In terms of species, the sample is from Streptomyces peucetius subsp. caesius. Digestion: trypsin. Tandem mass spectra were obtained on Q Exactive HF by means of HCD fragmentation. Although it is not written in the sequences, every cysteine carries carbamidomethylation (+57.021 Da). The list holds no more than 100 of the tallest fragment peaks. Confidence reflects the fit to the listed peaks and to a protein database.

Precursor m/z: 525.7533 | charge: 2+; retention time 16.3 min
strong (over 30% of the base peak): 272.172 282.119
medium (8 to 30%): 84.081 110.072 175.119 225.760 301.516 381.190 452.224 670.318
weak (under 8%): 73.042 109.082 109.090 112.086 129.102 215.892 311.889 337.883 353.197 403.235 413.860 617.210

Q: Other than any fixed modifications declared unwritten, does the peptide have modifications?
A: No modification to report.

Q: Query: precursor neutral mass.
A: 1049.492 Da; that is (m/z − 1.00728) times 2.

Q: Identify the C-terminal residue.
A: Arginine, symbol R.

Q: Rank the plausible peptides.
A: SGHVAPDDPR
Estimated confidence: secure, 99%

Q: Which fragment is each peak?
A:
110.072,imm(H)
112.086,imm(R-NH3)
175.119,y1+
272.172,y2+
282.119,b3+
381.190,b4+
452.224,b5+
670.318,y6+

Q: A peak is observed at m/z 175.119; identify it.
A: That's y1+ at m/z 175.119, in other words the last residue (R), charge 1+.

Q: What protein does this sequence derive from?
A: Uroporphyrinogen-III C-methyltransferase (cobA, A0ABY6I2D4), residues 311 to 320.

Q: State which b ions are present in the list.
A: b3, b4 and b5.